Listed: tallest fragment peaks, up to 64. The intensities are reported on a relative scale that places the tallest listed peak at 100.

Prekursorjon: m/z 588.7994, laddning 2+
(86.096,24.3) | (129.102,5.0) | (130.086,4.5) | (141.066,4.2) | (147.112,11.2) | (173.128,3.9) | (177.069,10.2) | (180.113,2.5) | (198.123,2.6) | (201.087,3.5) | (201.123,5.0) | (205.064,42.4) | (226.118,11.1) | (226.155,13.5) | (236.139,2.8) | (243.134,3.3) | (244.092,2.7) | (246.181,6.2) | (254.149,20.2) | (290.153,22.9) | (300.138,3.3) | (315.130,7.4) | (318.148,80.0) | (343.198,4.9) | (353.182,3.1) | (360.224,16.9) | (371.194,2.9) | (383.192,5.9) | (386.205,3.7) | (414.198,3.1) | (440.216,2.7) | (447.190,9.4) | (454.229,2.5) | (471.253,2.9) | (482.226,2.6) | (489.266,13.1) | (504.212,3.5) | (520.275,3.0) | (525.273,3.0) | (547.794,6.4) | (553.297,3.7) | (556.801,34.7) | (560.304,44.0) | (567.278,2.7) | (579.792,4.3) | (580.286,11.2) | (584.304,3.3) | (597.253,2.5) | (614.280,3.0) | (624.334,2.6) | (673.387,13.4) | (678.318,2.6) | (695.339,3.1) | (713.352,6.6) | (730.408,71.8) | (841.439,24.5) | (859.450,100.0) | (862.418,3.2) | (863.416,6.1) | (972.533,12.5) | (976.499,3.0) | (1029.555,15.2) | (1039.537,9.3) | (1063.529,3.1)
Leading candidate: M[+15.9949]GIEGIAENVK - confident
Formula: C49H85N13O18S
Calculated mass: 1175.5856 Da
Precursor error: -1.2 ppm
Explained intensity: 85%
Peak annotations: 86.096 [immonium L/I], 129.102 [y1-18], 130.086 [y1-17], 141.066 [b2-64], 147.112 [y1], 177.069 [a2], 201.087 [int(AE)], 205.064 [b2], 243.134 [int(IE)], 244.092 [int(EN)], 246.181 [y2], 254.149 [b3-64], 290.153 [a3], 300.138 [b3-18], 315.130 [int(AEN)], 318.148 [b3], 343.198 [y3-17], 360.224 [y3], 371.194 [int(EGIA)], 383.192 [b4-64], 414.198 [int(AENV)], 440.216 [b5-64], 447.190 [b4], 471.253 [y4-18], 489.266 [y4], 504.212 [b5], 553.297 [b6-64], 556.801 [precursor-64^2+], 560.304 [y5], 579.792 [precursor-18^2+], 580.286 [precursor-17^2+], 624.334 [b7-64], 673.387 [y6], 730.408 [y7], 841.439 [y8-18], 859.450 [y8], 972.533 [y9], 1029.555 [y10]

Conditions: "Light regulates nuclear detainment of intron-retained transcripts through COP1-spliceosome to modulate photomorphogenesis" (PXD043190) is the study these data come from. The material is from Arabidopsis thaliana. Sample details: genotype: DCS2 overexpression (YFP tag); treatment: immunoprecipitation bait DCS2 (YFP tag). Digest: trypsin. Setup: Orbitrap Fusion, HCD.